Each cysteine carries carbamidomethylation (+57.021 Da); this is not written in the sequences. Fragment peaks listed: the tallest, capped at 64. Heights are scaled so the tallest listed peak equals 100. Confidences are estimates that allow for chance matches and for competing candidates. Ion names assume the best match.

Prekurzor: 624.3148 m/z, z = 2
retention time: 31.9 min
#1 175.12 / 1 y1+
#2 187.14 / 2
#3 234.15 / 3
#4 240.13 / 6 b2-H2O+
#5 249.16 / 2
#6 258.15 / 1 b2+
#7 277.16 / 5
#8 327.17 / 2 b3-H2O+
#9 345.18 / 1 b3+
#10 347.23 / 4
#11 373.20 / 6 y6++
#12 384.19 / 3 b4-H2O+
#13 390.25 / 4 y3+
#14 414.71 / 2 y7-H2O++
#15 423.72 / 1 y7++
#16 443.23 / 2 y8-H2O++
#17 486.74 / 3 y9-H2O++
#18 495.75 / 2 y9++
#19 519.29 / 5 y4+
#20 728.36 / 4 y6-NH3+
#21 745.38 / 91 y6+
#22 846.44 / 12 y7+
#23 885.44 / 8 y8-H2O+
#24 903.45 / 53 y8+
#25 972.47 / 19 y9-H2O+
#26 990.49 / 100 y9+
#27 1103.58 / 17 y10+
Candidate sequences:
#1 (+43.01)-TLSGTPEESKR [90%]
Modified residues: carbamylation on the N-terminus
Formula: C50H86N16O21
Intensity explained: 95%
Cleavages seen: 8 of 10
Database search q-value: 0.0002
Taxon: Homo sapiens
Measured neutral mass: 1246.615 Da

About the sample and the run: The material is from Homo sapiens. Experimental condition: clinical group: ovarian cancer metastasis; extract: ECM enrichment, urea solubilization, trypsin digest. Proteolysis was carried out with trypsin. Mass spectrometer used: Q Exactive.